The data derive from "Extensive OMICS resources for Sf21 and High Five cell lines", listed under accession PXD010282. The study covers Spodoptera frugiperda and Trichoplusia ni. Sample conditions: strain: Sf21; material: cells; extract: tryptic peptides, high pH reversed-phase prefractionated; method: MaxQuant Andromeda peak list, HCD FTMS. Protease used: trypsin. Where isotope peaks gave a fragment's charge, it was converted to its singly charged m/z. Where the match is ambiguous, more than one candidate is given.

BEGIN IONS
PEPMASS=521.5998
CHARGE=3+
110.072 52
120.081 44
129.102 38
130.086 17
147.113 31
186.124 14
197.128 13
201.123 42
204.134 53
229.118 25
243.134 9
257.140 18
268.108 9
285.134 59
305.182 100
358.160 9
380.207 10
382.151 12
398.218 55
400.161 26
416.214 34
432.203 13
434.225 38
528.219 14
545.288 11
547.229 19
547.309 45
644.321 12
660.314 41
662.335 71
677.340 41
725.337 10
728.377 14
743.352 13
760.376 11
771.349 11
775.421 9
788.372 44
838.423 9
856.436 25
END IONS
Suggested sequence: LFHFDQLDLETGK
Estimated confidence: 0.99
Not ruled out: -
Modifications: none
Molecular formula: C72H107N17O22
Calculated mass: 1561.7777 Da
Explained intensity: 87%
Bonds covered: 10 of 12
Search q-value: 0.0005
Neutral mass: 1561.778 Da
Interpreted peaks: {"H immonium": 110.072, "F immonium": 120.081, "y(1)-H2O": 129.102, "y(1)-NH3": 130.086, "y(1)": 147.113, "y(2)-H2O": 186.124, "internal-LD-CO": 201.123, "y(2)": 204.134, "internal-LD": 229.118, "internal-LE": 243.134, "internal-FH-CO": 257.140, "internal-FH": 285.134, "y(3)": 305.182, "internal-DLE": 358.160, "b(3)-H2O": 380.207, "b(3)": 398.218, "internal-HFD": 400.161, "y(4)-H2O": 416.214, "internal-FHF": 432.203, "y(4)": 434.225, "internal-HFDQ": 528.219, "b(4)": 545.288, "internal-FHFD": 547.229, "y(5)": 547.309, "y(6)-H2O": 644.321, "b(5)": 660.314, "y(6)": 662.335, "a(6)": 760.376, "b(6)-NH3": 771.349, "y(7)": 775.421, "b(6)": 788.372}